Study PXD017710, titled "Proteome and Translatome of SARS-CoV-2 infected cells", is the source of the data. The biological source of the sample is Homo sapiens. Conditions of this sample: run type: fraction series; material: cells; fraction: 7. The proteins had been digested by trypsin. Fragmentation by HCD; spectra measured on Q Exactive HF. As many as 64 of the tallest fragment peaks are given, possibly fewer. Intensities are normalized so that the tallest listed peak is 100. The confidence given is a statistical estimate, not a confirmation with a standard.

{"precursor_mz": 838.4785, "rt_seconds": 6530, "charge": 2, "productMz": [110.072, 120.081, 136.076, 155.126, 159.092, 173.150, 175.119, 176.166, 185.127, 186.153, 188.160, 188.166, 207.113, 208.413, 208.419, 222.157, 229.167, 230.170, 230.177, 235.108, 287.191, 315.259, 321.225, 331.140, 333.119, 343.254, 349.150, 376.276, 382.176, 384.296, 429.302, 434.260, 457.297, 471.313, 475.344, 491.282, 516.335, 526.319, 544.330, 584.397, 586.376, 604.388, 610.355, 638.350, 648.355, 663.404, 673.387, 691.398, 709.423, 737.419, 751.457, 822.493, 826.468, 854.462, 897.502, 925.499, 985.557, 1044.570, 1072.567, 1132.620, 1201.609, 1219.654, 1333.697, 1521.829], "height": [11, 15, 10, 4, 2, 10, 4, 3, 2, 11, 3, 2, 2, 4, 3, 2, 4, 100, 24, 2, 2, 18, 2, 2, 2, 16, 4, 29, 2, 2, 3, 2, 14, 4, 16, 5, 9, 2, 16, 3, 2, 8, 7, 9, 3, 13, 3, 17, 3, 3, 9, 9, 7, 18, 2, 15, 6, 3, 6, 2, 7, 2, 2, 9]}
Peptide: [TMT6plex]-INSFYAFEVK[TMT6plex] (99%)
PTMs: a TMT 6/10/11-plex tag on the N-terminus and a TMT 6/10/11-plex tag on K10
Molecular formula: C75[13C]8H124N14[15N]2O20
Precursor error: +2.2 ppm
Intensity explained: 73%
Bond coverage: 9 of 9
Protein match: Probable glutathione peroxidase 8 (GPX8, Q8TED1)
Residues: 44-53
Annotated peaks: 120.081 is imm F, 136.076 is imm Y, 207.113 is internal-SF-CO, 230.170 is whole tag, 235.108 is internal-SF, 315.259 is a1, 331.140 is internal-NSF-H2O, 343.254 is b1, 349.150 is internal-NSF, 376.276 is y1, 382.176 is internal-FYA, 429.302 is a2, 457.297 is b2, 475.344 is y2, 516.335 is a3, 526.319 is b3-H2O, 544.330 is b3, 586.376 is y3-H2O, 604.388 is y3, 663.404 is a4, 673.387 is b4-H2O, 691.398 is b4, 751.457 is y4, 822.493 is y5, 826.468 is a5, 854.462 is b5, 897.502 is a6, 925.499 is b6, 985.557 is y6, 1044.570 is a7, 1072.567 is b7, 1132.620 is y7, 1201.609 is b8, 1219.654 is y8, 1333.697 is y9